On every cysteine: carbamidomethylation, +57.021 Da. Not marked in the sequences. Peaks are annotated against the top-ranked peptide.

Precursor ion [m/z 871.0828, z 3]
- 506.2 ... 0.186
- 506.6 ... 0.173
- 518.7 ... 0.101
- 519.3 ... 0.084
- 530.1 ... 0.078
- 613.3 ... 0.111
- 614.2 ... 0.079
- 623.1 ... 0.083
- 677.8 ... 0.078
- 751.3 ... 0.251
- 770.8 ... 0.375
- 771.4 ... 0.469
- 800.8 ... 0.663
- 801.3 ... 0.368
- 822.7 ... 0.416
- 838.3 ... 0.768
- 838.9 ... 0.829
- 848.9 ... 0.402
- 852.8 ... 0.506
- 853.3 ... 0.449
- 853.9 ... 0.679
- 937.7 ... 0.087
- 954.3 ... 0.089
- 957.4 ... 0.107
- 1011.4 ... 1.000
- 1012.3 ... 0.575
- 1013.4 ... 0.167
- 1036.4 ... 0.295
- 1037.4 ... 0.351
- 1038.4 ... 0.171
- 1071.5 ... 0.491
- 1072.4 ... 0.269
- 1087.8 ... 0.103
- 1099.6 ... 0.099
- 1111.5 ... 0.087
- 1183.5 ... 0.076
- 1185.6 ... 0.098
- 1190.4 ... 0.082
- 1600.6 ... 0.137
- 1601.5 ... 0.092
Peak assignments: [(1011.4, "y9"), (800.8, "b15^2"), (1012.3, "y9 M+1"), (1071.5, "b10"), (770.8, "y14^2"), (1036.4, "y19^2"), (1072.4, "b10 M+1"), (751.3, "b14^2"), (506.2, "y9^2"), (1600.6, "b15"), (613.3, "y5"), (1601.5, "b15 M+1")]
Candidates, best first:
1) ALLQDTNSDIPADFVPDSVSGM[Oxidation]FR	0.60
2) something else	0.40

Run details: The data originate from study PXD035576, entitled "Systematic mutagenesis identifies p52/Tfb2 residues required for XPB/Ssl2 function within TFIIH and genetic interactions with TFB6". Source species: Saccharomyces cerevisiae. The sample: material: Rad3-protein A immunoprecipitate (TFIIH) from whole-cell extract; medium: CSM minus leucine; extract: IgG pull-down, TEV elution, trypsin digest. Digestion enzyme: trypsin. Instrument = Orbitrap Eclipse. The fragment scans are low resolution (about ±0.5 m/z).